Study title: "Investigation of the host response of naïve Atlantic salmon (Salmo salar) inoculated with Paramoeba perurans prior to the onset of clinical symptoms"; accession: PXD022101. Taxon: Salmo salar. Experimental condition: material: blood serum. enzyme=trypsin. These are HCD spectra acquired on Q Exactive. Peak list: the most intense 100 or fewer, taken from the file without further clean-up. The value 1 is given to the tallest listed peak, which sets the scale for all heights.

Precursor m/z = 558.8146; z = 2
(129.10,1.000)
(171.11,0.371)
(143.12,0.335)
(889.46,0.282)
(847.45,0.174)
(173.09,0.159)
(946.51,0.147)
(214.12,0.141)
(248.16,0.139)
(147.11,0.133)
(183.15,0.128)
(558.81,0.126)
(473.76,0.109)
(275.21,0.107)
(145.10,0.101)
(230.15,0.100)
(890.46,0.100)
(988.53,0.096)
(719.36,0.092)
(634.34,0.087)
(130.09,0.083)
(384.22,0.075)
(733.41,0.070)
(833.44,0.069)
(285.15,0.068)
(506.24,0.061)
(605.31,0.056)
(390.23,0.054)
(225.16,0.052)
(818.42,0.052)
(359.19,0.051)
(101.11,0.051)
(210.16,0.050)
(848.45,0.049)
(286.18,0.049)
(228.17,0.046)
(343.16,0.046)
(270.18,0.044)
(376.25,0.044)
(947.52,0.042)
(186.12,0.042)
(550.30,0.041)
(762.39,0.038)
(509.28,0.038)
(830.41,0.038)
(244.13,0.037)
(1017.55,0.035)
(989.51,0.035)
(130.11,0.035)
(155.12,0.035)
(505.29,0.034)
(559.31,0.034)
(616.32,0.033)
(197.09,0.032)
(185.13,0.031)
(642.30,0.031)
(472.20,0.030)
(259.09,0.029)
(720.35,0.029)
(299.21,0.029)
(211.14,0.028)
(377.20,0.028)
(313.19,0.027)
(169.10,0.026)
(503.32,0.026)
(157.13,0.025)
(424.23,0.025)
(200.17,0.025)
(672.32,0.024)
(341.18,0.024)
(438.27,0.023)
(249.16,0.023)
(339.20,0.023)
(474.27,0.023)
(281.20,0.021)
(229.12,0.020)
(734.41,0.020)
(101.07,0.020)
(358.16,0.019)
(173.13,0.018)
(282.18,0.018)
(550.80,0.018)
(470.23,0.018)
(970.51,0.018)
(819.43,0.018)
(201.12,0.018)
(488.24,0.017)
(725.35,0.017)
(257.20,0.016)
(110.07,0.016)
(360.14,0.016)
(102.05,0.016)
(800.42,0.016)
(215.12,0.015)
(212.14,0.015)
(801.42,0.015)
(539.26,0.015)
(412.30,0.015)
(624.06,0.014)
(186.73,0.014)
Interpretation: no peptide assigned
Observed mass: 1115.615 Da